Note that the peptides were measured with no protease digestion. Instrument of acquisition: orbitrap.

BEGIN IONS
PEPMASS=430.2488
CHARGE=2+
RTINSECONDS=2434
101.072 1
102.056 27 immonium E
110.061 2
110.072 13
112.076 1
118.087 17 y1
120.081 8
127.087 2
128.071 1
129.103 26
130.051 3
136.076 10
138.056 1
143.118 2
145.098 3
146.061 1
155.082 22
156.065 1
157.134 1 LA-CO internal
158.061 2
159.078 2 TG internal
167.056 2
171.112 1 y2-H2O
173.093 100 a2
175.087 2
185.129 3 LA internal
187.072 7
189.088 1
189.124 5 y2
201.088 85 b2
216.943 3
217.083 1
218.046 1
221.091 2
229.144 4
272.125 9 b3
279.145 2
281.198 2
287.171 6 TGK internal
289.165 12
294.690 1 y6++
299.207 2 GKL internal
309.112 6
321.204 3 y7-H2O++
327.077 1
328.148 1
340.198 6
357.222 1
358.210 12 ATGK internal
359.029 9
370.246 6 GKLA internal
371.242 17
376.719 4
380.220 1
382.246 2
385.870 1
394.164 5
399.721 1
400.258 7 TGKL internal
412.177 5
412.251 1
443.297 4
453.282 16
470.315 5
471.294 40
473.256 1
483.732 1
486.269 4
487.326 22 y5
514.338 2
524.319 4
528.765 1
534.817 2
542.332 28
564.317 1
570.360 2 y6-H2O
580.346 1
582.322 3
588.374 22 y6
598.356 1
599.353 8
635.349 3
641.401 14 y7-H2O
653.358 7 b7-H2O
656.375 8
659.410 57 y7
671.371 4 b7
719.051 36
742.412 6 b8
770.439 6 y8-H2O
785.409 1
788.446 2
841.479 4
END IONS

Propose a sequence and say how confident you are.
- AEATGKLAV (prob. 99%)